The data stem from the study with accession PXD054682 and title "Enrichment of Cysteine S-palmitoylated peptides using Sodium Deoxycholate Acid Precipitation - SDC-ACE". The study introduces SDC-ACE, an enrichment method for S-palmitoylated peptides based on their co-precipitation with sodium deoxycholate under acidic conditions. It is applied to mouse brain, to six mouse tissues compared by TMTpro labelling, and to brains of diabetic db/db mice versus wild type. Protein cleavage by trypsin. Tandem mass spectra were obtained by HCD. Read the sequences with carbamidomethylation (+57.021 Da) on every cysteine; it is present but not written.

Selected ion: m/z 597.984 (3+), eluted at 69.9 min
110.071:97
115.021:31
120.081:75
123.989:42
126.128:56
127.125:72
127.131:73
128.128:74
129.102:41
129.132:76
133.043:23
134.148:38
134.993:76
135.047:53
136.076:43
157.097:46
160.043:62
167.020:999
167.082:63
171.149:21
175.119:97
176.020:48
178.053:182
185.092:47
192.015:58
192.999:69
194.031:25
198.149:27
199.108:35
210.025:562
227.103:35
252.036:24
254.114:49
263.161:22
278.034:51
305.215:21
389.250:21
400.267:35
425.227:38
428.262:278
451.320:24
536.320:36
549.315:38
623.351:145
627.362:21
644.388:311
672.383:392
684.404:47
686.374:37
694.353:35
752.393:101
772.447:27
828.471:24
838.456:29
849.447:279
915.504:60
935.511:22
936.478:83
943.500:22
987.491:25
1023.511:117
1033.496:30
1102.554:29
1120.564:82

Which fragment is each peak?
* 175.119 = y_1+ +R
* 389.250 = y_3+ +IT
* 536.320 = y_4+ +F
* 623.351 = y_5+ +S
* 752.393 = y_6+ +E
* 849.447 = y_7+ +P
* 425.227 = y_7++
* 936.478 = y_8+ +S
* 1023.511 = y_9+ +S
* 1120.564 = y_10+ +P
* 428.262 = b_4+
* 263.161 = b_5++ +P
* 672.383 = b_6+ +F
* 943.500 = b_9+ +PSS
* 1102.554 = y_10-H2O+
* 120.081 = b_2-NH3++
* 838.456 = b_8-H2O+
* 400.267 = a_4+
* 644.388 = a_6+
* 915.504 = a_9+

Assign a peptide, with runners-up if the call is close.
RVTAPFPSSPESFITR
Probability correct: 99%